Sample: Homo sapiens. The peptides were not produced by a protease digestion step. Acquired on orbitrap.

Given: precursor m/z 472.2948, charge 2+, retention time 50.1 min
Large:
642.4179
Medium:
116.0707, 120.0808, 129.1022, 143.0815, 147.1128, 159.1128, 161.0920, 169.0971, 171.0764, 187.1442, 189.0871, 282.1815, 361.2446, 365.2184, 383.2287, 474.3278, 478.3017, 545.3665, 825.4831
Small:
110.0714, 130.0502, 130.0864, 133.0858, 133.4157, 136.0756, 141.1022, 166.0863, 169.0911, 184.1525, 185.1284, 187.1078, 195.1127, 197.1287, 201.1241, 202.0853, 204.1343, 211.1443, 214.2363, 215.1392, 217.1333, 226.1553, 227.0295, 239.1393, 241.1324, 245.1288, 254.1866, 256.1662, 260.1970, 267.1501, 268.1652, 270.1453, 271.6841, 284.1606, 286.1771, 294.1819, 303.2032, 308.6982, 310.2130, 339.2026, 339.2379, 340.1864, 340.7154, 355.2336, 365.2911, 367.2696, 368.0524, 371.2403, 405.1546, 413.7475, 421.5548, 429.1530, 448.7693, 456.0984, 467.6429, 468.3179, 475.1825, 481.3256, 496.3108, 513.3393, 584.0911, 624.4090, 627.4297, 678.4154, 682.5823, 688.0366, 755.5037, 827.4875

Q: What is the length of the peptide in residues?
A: Its length is 9 residues.

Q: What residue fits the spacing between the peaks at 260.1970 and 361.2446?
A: A gap of 101.0476 fits threonine (T), residue mass 101.0477.

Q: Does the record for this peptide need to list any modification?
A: None.

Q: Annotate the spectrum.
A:
129.1022 y1-H2O
130.0864 y1-NH3
147.1128 y1
161.0920 a2
171.0764 b2-H2O
189.0871 b2
260.1970 y2
268.1652 int AIT-H2O
282.1815 int LPA
284.1606 b3-H2O
286.1771 int AIT
361.2446 y3
383.2287 int TLPA
474.3278 y4
496.3108 int PAITL
545.3665 y5
624.4090 y6-H2O
642.4179 y6
755.5037 y7

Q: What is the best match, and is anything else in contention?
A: STLPAITLK [99%]

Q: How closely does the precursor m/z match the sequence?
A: Calculation gives m/z 472.2948, hence an error of +0.1 ppm.